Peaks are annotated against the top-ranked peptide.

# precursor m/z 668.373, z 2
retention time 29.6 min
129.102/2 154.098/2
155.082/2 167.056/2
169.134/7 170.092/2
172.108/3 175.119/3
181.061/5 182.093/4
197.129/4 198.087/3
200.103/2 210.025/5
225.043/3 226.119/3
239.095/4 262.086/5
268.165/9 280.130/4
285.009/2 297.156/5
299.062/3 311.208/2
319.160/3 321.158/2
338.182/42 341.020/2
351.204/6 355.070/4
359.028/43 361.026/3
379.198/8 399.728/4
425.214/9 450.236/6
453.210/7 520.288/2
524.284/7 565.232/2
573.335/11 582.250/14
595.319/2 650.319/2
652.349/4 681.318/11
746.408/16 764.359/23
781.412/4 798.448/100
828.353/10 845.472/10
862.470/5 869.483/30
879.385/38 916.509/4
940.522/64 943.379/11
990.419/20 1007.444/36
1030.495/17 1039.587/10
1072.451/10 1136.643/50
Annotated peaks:
573.335: y5
351.204: y6 2+ +Q
798.448: y7 +P
399.728: y7 2+
869.483: y8 +A
940.522: y9 +A
1039.587: y10 +V
1136.643: y11 +P
200.103: b2 +QA
297.156: b3 +P
129.102: y1-H2O
182.093: b2-H2O
280.130: b3-NH3
379.198: b4-NH3
450.236: b5-NH3
520.288: b6-H2O
172.108: a2
169.134: internal-PV-CO
197.129: internal-PV
226.119: internal-PQ
268.165: internal-APV
425.214: internal-PQAQ
524.284: internal-PQAQV
Peptide call: QAPVAAPQAQVQK 0.99
Modified residues: none
Elemental formula: C58H98N18O18
Share of listed intensity explained: 47%
Bonds covered: 7 of 12
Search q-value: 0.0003
From protein: Uncharacterized protein (CHLRE_02g145452v5, A8J0V9)
Position in protein: 133-145
Taxon: Chlamydomonas reinhardtii
Likely interfering peptide: TSDNAVADKIDGK (2+), giving y3 319.160, y7 746.408, y8 845.472, y9 916.509

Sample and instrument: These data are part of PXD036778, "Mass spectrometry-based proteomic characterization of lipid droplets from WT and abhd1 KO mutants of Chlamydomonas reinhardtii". The sample analysed here came from Chlamydomonas reinhardtii. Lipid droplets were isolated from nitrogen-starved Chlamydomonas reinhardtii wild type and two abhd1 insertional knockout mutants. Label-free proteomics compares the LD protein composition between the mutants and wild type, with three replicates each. The sample: material: isolated lipid droplets; treatment: nitrogen starvation; genotype: wild type. Protease used: trypsin. The instrument was Q Exactive HF.